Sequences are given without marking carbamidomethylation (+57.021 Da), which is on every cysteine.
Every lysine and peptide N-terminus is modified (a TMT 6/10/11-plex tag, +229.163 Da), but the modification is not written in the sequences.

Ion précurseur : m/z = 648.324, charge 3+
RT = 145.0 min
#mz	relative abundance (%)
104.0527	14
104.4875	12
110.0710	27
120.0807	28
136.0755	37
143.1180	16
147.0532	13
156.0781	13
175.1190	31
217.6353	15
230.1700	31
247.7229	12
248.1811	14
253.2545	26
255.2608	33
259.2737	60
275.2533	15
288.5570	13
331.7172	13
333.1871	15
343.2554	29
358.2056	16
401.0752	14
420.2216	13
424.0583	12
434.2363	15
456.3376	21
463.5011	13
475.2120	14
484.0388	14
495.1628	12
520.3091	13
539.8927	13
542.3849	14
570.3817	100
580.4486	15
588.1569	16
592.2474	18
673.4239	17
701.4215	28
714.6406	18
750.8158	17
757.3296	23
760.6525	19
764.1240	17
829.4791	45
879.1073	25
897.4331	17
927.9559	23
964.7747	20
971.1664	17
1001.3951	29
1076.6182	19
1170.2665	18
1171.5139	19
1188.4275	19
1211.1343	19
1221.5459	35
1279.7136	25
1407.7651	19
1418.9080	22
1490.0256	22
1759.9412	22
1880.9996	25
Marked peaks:
175.1190	y1
333.1871	y3
434.2363	y4
757.3296	y6
1001.3951	y8
1171.5139	y10
343.2554	b1
456.3376	b2
570.3817	b3
701.4215	b4
829.4791	b6
542.3849	a3
673.4239	a4
104.0527	immonium M
136.0755	immonium Y
230.1700	cleaved tag
Plausible peptides:
  LLNMAGIEDCYTSAR 0.99
Modifications: only the fixed ones
Elemental formula: C79[13C]4H136N21[15N]O27S2
Monoisotopic mass: 1941.9491 Da
From protein: Small ribosomal subunit protein uS5 (MGAL_10B072750, A0A8B6HN22)
Position in protein: 257-271
Protein's organism: Mytilus galloprovincialis
Measured neutral mass: 1941.950 Da

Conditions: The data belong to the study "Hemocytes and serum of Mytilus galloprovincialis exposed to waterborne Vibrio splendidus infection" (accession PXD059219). The sample was taken from Mytilus galloprovincialis. Experimental condition: run type: fraction series; material: hemocytes; tmt mix: 5 control and 5 Vibrio splendidus infected pools; fraction: high pH fraction 5. Enzyme: trypsin. The measurements were made on LTQ Orbitrap Elite.